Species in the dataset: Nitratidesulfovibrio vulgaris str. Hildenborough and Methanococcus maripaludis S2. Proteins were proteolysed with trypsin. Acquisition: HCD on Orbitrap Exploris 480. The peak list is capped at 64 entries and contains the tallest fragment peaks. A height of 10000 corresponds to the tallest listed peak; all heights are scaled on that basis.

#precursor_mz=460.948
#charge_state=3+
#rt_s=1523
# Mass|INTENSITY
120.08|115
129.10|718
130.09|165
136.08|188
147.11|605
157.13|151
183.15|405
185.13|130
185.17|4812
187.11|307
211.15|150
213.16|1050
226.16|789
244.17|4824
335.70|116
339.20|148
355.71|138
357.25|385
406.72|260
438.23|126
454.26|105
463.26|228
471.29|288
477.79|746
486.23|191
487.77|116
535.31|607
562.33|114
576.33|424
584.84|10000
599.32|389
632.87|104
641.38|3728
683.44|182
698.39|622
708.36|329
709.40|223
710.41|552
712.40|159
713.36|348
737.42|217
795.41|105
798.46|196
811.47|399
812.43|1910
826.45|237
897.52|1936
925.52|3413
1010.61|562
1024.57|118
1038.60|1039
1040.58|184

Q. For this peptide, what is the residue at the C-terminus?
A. Lysine, written K.

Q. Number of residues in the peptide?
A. 12 residues in total.

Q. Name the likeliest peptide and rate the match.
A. VIVDRDLVNLPK
Est. probability: 0.99

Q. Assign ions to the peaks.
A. y1 147.11, y2 244.17, y3 357.25, y4 471.29, y7 798.46, y8²⁺ 477.79, y9²⁺ 535.31, y10²⁺ 584.84, y11²⁺ 641.38, b2 213.16, b6 698.39, b7 811.47, b9 1024.57, y1-H2O 129.10, y1-NH3 130.09, y2-H2O 226.16, y4-NH3 454.26, y10-NH3²⁺ 576.33, y11-NH3²⁺ 632.87, a2 185.17, LP-CO internal 183.15, LP internal 211.15, VDRD internal 486.23